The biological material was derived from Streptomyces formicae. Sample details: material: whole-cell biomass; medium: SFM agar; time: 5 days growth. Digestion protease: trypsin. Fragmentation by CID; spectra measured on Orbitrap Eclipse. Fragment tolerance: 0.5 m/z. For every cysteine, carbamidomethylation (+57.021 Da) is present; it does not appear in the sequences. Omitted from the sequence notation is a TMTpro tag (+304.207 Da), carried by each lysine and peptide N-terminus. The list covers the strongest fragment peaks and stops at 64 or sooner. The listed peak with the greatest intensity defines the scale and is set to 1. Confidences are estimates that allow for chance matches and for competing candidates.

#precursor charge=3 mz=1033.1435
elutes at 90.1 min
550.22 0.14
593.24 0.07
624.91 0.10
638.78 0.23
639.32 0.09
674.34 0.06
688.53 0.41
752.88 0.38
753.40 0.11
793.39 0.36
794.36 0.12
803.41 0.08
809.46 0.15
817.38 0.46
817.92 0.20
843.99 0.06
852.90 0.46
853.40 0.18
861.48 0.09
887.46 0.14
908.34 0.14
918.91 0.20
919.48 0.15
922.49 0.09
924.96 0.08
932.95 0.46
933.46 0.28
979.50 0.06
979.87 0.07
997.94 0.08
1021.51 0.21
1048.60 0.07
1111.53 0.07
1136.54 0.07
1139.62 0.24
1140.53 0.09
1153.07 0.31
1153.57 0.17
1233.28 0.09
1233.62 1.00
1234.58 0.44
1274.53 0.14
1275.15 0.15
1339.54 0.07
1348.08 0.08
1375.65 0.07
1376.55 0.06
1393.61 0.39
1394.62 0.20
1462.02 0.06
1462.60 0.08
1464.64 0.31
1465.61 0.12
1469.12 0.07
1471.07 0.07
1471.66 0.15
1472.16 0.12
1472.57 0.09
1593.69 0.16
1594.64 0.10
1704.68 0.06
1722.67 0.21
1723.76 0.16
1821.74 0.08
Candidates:
* VFEELGCHVEEACPDLDGADEVFR, confident
Mods: only the fixed ones; Formula: C127[13C]7H202N32[15N]2O46S2; Monoisotopic mass: 3096.4129 Da; Intensity explained: 70%; Bond coverage: 16 of 23; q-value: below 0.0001; Order not shown by the fragments: V1-E4, G18-D20, E21-F23
Peak labels:
mz,ion
550.22,y4
638.78,b8^2
688.53,b9^2
752.88,b10^2
793.39,y7
794.36,y7 isotope
809.46,b4
817.38,b11^2
852.90,b12^2
908.34,y8
922.49,b5
932.95,b13^2
979.50,b6
979.87,y17^2
1021.51,y9
1111.53,a7
1136.54,y10
1139.62,b7
1140.53,b7 isotope
1153.07,b17^2
1233.62,y11
1234.58,y11 isotope
1274.53,b20^2 or y22^2
1393.61,y12
1394.62,y12 isotope
1462.60,b23^2
1464.64,y13
1465.61,y13 isotope
1593.69,y14
1594.64,y14 isotope
1722.67,y15
1723.76,y15 isotope
1821.74,y16